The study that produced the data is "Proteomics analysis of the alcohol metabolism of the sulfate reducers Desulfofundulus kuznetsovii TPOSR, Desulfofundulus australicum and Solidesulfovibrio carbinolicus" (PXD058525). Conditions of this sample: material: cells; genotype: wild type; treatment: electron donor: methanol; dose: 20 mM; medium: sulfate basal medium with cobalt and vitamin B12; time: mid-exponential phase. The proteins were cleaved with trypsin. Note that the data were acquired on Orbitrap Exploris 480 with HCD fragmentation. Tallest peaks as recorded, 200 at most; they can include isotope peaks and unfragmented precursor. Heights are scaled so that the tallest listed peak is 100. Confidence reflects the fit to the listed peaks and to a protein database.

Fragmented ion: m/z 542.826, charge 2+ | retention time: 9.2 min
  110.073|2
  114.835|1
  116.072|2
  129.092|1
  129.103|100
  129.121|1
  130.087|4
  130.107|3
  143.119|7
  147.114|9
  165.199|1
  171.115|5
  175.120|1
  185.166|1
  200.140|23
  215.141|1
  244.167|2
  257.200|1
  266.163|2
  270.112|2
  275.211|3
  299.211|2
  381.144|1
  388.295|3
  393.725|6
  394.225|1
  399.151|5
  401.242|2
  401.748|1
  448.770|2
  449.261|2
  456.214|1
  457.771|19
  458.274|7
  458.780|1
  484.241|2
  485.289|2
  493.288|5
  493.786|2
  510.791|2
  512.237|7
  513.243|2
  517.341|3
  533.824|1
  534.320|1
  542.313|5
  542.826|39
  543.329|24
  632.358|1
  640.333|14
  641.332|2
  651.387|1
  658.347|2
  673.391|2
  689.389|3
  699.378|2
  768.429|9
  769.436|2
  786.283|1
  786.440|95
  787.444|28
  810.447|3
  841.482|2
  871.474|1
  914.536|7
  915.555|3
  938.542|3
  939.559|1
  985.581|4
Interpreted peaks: 147.11 = y1 +K | 275.21 = y2 +K | 388.30 = y3 +L | 517.34 = y4 +E | 632.36 = y5 +D | 689.39 = y6 +G | 786.44 = y7 +P | 393.73 = y7 2+ | 914.54 = y8 +K | 457.77 = y8 2+ | 985.58 = y9 +A | 493.29 = y9 2+ | 171.12 = b2 +VA | 299.21 = b3 +K | 810.45 = b8 | 938.54 = b9 +K | 129.10 = y1-H2O | 130.09 = y1-NH3 | 257.20 = y2-H2O | 768.43 = y7-H2O | 448.77 = y8-H2O 2+ | 449.26 = y8-NH3 2+ | 143.12 = a2 | 533.82 = parent-H2O 2+ | 534.32 = parent-NH3 2+ | 542.83 = parent 2+ | 200.14 = int. AK | 270.11 = int. PGD | 512.24 = int. PGDEL | 640.33 = int. PGDELK | 130.11 = y1-H2O 13C | 394.23 = y7 2+ 13C | 458.27 = y8 2+ 13C | 458.78 = y8 2+ 13C2 | 493.79 = y9 2+ 13C | 513.24 = int. PGDEL 13C | 543.33 = parent 2+ 13C | 641.33 = int. PGDELK 13C | 769.44 = y7-H2O 13C | 787.44 = y7 13C
Call: VAKPGDELKK (0.99)
Formula: C48H85N13O15 | Bond coverage: 9 of 9 | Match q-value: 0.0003 | Neutral mass: 1083.637 Da | Specificity: one end was not made by the enzyme